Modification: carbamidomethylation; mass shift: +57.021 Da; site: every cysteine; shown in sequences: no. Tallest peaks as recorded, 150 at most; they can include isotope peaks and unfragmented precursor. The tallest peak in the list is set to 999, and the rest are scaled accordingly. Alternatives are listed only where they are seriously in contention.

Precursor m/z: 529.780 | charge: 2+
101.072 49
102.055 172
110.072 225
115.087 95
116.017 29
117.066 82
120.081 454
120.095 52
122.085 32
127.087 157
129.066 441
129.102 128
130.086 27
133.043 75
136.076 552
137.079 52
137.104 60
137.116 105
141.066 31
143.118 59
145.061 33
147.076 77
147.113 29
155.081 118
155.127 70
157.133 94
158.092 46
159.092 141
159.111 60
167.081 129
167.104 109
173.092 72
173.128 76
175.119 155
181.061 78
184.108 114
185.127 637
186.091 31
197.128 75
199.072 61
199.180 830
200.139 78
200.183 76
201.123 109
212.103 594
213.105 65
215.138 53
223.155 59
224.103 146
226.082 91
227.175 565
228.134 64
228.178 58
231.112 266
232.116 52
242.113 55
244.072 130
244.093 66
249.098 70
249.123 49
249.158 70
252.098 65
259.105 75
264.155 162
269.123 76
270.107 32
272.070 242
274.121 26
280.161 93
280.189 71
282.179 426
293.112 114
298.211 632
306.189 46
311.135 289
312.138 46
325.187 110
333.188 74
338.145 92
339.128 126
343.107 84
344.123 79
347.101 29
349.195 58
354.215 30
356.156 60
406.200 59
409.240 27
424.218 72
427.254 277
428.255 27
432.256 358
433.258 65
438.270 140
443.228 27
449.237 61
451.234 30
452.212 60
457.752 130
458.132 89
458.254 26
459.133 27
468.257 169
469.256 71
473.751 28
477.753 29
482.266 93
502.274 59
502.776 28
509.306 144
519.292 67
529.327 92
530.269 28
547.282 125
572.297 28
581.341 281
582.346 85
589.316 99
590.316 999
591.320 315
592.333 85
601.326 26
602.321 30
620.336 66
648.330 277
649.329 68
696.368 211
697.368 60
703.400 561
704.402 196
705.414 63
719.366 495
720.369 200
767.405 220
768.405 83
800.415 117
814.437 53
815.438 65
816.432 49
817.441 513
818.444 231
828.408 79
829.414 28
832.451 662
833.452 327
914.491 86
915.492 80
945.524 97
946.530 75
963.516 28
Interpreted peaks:
185.127: y1 +R(+10.01)
298.211: y2 +L
427.254: y3 +E
590.316: y4 +Y
703.400: y5 +I
817.441: y6 +N
914.491: y7 +P
457.752: y7^2+
145.061: b2 +SG
242.113: b3 +P
356.156: b4 +N
409.240: y3-H2O
800.415: y6-NH3
449.237: y7-NH3^2+
477.753: y8-NH3^2+
224.103: b3-H2O
338.145: b4-H2O
339.128: b4-NH3
451.234: b5-H2O
452.212: b5-NH3
117.066: a2
269.123: internal GPN
325.187: internal PNI
102.055: E immonium
136.076: Y immonium
137.079: Y immonium isotope
428.255: y3 isotope
458.254: y7^2+ isotope
591.320: y4 isotope
704.402: y5 isotope
818.444: y6 isotope
915.492: y7 isotope
Top hit: SGPNIYELR(+10.01) (99%)
Chemical formula: C40[13C]6H73N9[15N]4O15; Monoisotopic mass: 1057.5432 Da; Bonds covered: 7 of 8; Source protein: Protein NipSnap homolog 2 (NIPSNAP2, O75323); Protein positions: 182-190

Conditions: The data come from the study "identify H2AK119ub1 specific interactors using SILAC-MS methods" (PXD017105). Sample organism: Homo sapiens. Sample conditions: strain: HEK293T; material: nuclear extract pull-down; extract: mononucleosome pull-down, in-gel digest; bait: H2AK119ub1 mononucleosome and unmodified H2A mononucleosome mixed. enzyme=trypsin. Setup: Q Exactive, HCD.